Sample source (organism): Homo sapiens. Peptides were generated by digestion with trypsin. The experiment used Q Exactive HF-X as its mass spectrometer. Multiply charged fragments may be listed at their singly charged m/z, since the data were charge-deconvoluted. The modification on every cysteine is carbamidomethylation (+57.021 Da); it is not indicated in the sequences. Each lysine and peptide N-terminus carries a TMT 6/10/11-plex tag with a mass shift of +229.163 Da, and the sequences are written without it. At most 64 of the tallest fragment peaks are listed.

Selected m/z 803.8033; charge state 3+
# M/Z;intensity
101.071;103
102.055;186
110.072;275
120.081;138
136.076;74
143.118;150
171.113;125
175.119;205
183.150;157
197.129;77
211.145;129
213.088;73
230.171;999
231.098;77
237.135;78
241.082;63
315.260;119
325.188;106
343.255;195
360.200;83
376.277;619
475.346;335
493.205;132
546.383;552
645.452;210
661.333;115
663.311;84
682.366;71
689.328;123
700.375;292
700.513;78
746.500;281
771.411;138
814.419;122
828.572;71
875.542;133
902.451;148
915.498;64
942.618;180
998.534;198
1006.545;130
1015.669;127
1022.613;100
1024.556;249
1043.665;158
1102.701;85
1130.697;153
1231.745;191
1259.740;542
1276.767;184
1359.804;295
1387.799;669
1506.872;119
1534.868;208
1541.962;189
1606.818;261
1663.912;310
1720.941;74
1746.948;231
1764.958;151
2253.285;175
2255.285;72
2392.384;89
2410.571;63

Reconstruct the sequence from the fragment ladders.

Given a precursor m/z of 803.8033 and a charge of 3+, the neutral mass equals 2408.388 Da.

Beginning at water plus a proton (19.018), read the y ions from the C-terminus:
y1 376.277: +357.259 = K(+229.16)
y2 475.346: +99.069 = V
y3 546.383: +71.037 = A
y4 645.452: +99.069 = V
y5 746.500: +101.048 = T
y6 875.542: +129.042 = E
y7 1022.613: +147.071 = F
The gap from the last y ion to the whole peptide (MH+) is 1386.78, which corresponds to a gap, left open

b series (read from the N-terminus; start 1.007, a proton):
b1 343.255: +342.248 = L/I with the terminal +229.16
b2 700.513: +357.258 = K(+229.16)
b3 828.572: +128.059 = Q
b4 942.618: +114.046 = N
b5 1043.665: +101.047 = T
b6 1130.697: +87.032 = S
b7 1259.740: +129.043 = E
b8 1387.799: +128.059 = Q
b9 1534.868: +147.069 = F
b10 1663.912: +129.044 = E
b11 1764.958: +101.046 = T

Calculated mass 2408.388 Da; matched peptide LKQNTSEQFETVAVK. Caveat: nothing in these steps tells L from I.

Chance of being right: 99%
Ion assignments:
376.277	y1+ +K
475.346	y2+ +V
546.383	y3+ +A
645.452	y4+ +V
746.500	y5+ +T
875.542	y6+ +E
1022.613	y7+ +F
343.255	b1+ +L
700.513	b2+ +K
828.572	b3+ +Q
942.618	b4+ +N
1043.665	b5+ +T
1130.697	b6+ +S
1259.740	b7+ +E
1387.799	b8+ +Q
1534.868	b9+ +F
1663.912	b10+ +E
1764.958	b11+ +T
1746.948	b11-H2O+
315.260	a1+
1015.669	a5+
1102.701	a6+
1231.745	a7+
1359.804	a8+
1506.872	a9+
143.118	internal VA-CO
171.113	internal VA
213.088	internal ET-H2O
231.098	internal ET
101.071	imm(Q)
102.055	imm(E)
120.081	imm(F)
230.171	cleaved tag